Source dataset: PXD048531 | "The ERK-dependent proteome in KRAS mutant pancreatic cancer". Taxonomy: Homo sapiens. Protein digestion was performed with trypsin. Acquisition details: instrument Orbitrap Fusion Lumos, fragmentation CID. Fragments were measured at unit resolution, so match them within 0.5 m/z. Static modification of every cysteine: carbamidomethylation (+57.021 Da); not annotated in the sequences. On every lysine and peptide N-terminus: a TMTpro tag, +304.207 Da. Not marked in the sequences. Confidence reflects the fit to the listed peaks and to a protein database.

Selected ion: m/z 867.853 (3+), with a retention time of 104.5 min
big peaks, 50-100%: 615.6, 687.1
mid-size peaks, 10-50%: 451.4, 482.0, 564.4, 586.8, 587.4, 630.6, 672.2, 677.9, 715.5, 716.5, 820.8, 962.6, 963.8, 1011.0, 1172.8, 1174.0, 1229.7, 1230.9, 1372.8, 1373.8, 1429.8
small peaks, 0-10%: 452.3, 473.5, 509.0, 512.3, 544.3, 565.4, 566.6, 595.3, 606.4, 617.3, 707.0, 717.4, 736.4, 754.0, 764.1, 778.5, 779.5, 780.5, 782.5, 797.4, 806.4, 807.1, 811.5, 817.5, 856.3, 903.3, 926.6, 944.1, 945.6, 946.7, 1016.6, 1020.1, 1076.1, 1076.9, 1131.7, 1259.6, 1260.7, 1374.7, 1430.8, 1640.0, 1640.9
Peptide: NVVVTQADQIGPLPSTLIK
P(correct): 0.99
PTMs: only the fixed ones
Calculated monoisotopic mass: 2600.5398 Da
Intensity explained: 74%
Bonds covered: 12 of 18
Source protein: Thioredoxin domain-containing protein 15 (TXNDC15, Q96J42)
Position in protein: 302-320
Organism: Homo sapiens
Precursor neutral mass: 2600.537 Da
Stretches of unproven order: N1-V3, V4-T5, Q6-A7, P14-S15, T16-L17
Identified fragments: y_1 = 451.4; y_2 = 564.4; y_4 = 778.5; y_6 = 962.6; y_6++ = 482.0; y_8 = 1172.8; y_8++ = 586.8; y_9 = 1229.7; y_9++ = 615.6; y_10++ = 672.2; b_3 = 617.3; b_5 = 817.5; b_7 = 1016.6; b_7++ = 509.0; b_8 = 1131.7; b_9 = 1259.6; b_9++ = 630.6; b_10 = 1372.8; b_10++ = 687.1; b_11 = 1429.8; b_11++ = 715.5; b_12++ = 764.1; b_13 = 1640.0; b_18++ = 1076.1; y_9-H2O++ = 606.4; b_10-H2O++ = 677.9; b_13-H2O++ = 811.5; y_1 M+1 = 452.3; y_2 M+1 = 565.4; y_8 M+1 = 1174.0; y_9 M+1 = 1230.9; b_9 M+1 = 1260.7; b_10 M+1 = 1373.8; b_11 M+1 = 1430.8; b_13 M+1 = 1640.9